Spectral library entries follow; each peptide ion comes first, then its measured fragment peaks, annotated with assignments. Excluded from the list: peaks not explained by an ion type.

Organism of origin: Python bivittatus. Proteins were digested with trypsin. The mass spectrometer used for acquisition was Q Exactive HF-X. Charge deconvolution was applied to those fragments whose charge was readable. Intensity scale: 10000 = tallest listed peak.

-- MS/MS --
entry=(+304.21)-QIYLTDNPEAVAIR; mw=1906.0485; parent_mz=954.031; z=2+
[136.076,360] Y immonium
[175.119,2948] y1
[288.203,679] y2
[298.141,656] PEA internal
[305.214,1986] tag ion
[342.214,367] y3-NH3
[359.240,714] y3
[405.278,1252] a1
[433.273,7132] b1
[518.363,993] a2
[529.346,2656] y5
[546.360,4506] b2
[681.425,532] a3
[709.421,2753] b3
[755.441,2217] y7
[822.505,2050] b4
[852.458,579] y8-NH3
[853.461,603] y8-NH3 isotope
[869.484,10000] y8
[984.512,451] y9
[1038.579,2456] b6
[1085.558,2508] y10
[1152.622,2242] b7
[1198.643,2272] y11
[1432.727,353] b10-NH3
Confidence: 99%

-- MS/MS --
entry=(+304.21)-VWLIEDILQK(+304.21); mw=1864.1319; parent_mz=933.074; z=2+
[243.134,300] IE internal
[305.214,2195] tag ion
[376.289,1893] a1
[404.283,5728] b1
[451.320,3828] y1
[579.378,1472] y2
[590.362,2355] b2
[675.451,444] a3
[692.463,2703] y3
[703.446,3254] b3
[805.548,1359] y4
[816.531,1755] b4
[920.573,786] y5
[945.570,862] b5
[1049.619,1429] y6
[1060.600,4116] b6
[1145.681,622] y7-NH3
[1162.697,1262] y7
[1173.684,2173] b7
[1275.786,758] y8
[1286.761,1014] b8
[1414.823,1238] b9
[1461.865,2644] y9
[1865.141,10000] precursor
Confidence: 99%

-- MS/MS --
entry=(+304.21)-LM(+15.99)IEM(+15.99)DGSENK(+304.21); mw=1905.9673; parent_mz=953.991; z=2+
[305.214,4847] tag ion
[390.304,3534] a1
[418.298,9720] b1
[451.320,5795] y1
[501.336,2579] b2-CH4SO
[565.334,2688] b2
[565.364,3575] y2
[614.420,1722] b3-CH4SO
[650.424,1766] a3
[678.418,1687] b3
[694.406,1773] y3
[743.462,2472] b4-CH4SO
[781.438,1141] y4
[807.461,1959] b4
[838.459,10000] y5
[1005.524,3711] b6-CH4SO
[1036.523,2788] y7-CH4SO
[1069.523,1398] b6
[1100.520,1100] y7
[1165.565,2312] y8-CH4SO
[1229.564,1112] y8
[1342.646,777] y9
[1392.662,1016] b10-CH4SO
Confidence: 99%